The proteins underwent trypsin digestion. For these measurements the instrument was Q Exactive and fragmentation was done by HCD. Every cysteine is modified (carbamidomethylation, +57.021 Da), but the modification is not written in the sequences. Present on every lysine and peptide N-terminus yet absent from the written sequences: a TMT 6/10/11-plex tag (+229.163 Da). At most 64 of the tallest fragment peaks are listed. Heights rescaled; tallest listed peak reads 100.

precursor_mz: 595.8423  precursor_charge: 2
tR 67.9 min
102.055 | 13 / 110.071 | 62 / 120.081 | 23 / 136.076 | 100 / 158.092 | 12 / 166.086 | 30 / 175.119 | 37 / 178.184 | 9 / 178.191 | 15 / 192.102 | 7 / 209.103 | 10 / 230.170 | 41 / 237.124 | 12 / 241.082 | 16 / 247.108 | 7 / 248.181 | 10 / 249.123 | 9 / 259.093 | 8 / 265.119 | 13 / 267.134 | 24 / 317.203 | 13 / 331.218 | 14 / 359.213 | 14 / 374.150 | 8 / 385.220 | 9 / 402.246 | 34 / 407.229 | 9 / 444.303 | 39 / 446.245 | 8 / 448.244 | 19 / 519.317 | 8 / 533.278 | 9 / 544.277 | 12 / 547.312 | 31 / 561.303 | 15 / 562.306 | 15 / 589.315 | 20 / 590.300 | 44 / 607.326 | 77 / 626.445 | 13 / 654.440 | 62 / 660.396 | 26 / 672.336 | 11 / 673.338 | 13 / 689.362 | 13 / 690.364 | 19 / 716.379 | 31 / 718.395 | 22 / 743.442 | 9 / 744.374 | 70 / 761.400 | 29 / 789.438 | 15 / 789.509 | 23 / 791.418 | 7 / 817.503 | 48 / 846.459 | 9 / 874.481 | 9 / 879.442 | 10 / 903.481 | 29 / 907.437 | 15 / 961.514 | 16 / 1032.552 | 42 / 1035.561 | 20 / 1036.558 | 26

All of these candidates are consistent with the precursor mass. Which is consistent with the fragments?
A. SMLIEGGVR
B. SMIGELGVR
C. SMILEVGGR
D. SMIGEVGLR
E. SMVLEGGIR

Answer: E
Match counts for b and y ions: 5 for A, 5 for B, 5 for C, 7 for D and 11 for E.

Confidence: almost certain
Fragment ions: {"E immonium": 102.055, "y1-NH3": 158.092, "y1": 175.119, "whole tag": 230.170, "b1": 317.203, "y4-NH3": 385.220, "y4": 402.246, "b2": 448.244, "a3": 519.317, "b3": 547.312, "b4": 660.396, "y7": 743.442, "b5": 789.438, "b6": 846.459, "y8": 874.481, "b7": 903.481}